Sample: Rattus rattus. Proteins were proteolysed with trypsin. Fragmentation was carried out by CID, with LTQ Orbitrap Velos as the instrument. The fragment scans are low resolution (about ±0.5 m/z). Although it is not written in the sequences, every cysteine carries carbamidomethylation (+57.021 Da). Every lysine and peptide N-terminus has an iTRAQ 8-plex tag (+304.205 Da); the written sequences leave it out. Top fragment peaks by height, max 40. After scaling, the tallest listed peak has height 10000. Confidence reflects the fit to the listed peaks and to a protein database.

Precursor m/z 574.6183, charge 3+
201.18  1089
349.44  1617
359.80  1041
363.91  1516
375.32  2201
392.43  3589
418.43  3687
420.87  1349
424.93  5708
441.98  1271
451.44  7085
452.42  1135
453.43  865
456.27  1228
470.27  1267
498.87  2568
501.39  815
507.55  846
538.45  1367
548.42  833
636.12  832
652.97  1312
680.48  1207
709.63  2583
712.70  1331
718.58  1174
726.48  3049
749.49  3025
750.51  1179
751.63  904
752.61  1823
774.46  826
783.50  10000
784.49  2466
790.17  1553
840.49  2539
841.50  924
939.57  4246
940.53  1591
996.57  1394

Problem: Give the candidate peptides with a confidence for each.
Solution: IM(ox)DCVGCDK
Certainty: 0.99
Lower-ranked matches: none found

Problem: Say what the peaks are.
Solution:
y1	451.44
y3	726.48
y3^2	363.91
y4	783.50
y4^2	392.43
y5^2	441.98
y8^2	652.97
b1	418.43
b3	680.48
b4	840.49
b4^2	420.87
b5	939.57
b5^2	470.27
b6	996.57
b6^2	498.87
y2-18 or b2-17	548.42
y1 M+1	452.42
y4 M+1	784.49
b4 M+1	841.50
b5 M+1	940.53

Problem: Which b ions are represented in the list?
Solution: b1, b3, b4, b5 and b6.

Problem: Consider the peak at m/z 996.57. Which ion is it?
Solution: The ion observed at m/z 996.57 is b6. It represents the first 6 residues (IMDCVG), charge 1+.